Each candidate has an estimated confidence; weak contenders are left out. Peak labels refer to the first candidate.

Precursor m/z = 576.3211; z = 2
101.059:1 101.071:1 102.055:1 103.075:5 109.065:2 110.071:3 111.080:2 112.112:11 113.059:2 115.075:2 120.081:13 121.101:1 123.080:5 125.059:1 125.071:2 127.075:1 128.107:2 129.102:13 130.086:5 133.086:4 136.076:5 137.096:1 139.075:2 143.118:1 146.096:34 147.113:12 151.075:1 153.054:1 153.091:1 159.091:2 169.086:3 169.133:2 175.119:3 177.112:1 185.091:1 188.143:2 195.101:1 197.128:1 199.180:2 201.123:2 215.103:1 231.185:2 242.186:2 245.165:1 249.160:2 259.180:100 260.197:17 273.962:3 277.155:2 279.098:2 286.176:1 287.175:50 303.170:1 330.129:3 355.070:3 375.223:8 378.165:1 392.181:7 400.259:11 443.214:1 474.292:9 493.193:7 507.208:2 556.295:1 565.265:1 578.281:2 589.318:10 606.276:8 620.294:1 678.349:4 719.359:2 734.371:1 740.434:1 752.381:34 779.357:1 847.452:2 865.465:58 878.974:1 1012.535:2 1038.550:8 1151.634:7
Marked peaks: 147.113 = y1 +K, 260.197 = y2 +L, 375.223 = y3 +D, 474.292 = y4 +V, 589.318 = y5 +D, 752.381 = y6 +Y, 865.465 = y7 +L, 1012.535 = y8 +F, 287.175 = b2 +[Delta:H(2)C(2)]-LF, 400.259 = b3 +L, 678.349 = b5 +YD, 129.102 = y1-18, 130.086 = y1-17, 242.186 = y2-18, 734.371 = y6-18, 847.452 = y7-18, 112.112 = a1, 259.180 = a2, 1151.634 = precursor, 215.103 = internal DV, 249.160 = internal LY-28, 277.155 = internal LY, 279.098 = internal YD, 330.129 = internal DVD, 378.165 = internal YDV, 392.181 = internal LYD, 443.214 = internal DVDL, 493.193 = internal YDVD, 120.081 = imm(F), 136.076 = imm(Y)
Best candidate: [Delta:H(2)C(2)]-LFLYDVDLK [moderate]
Observed mass: 1150.628 Da

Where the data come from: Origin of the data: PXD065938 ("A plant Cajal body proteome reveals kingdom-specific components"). Source organism: Nicotiana benthamiana. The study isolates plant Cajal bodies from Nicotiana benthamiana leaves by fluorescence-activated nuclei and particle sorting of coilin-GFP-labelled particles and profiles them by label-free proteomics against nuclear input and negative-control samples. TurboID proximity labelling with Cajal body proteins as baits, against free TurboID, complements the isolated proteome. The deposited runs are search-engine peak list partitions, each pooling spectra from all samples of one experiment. Recorded for this sample: material: leaf nuclear fractions and isolated Cajal bodies; extract: fluorescence-activated sorted nuclei and particles, crosslink reversed; method: label-free, Orbitrap Exploris 480, top20 HCD; pooled peak list. Digest: trypsin. These are deconvoluted peaks, so an ion of higher charge, the precursor included, can appear at its 1+ m/z.